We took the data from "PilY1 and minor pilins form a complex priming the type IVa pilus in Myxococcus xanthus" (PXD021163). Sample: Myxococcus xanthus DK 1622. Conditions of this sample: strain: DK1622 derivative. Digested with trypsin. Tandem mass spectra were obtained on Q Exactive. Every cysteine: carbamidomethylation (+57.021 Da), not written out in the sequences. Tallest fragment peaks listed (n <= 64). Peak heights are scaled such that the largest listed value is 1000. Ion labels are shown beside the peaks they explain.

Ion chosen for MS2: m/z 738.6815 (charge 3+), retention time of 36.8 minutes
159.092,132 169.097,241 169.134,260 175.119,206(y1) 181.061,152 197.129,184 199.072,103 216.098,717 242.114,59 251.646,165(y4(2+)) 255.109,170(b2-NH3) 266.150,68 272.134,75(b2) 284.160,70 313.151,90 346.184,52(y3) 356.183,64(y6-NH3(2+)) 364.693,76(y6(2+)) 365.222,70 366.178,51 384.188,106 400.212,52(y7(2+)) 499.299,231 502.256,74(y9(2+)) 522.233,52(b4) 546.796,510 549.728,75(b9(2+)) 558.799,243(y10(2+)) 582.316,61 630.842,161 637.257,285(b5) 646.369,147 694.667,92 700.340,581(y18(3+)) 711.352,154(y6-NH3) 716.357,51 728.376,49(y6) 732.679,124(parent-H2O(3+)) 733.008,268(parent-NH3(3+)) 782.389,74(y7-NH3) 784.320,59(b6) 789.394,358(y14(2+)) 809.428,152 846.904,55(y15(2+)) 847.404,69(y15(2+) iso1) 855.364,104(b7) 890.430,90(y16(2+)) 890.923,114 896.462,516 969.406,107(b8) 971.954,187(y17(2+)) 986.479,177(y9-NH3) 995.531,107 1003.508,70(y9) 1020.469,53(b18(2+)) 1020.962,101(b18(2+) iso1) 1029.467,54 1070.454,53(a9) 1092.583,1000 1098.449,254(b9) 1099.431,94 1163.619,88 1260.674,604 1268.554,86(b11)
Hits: {"DRYSDFANEIGFAPERGNR": "confident"}
Error: -1.0 ppm; Backbone bonds with an ion: 16 of 18; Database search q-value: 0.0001; Organism: Myxococcus xanthus; Observed mass: 2213.023 Da; Residues the ladder does not order: P14-E15, G17-N18
Likely co-fragmented peptide: SQPAPVSYFPVQR (2+), giving b2 (216.10), b3 (313.15), b4 (384.19), y4 (499.30), y5 (646.37), y6 (809.43), y7 (896.46), y8 (995.53), y9 (1092.58), y10 (1163.62), y11 (1260.67)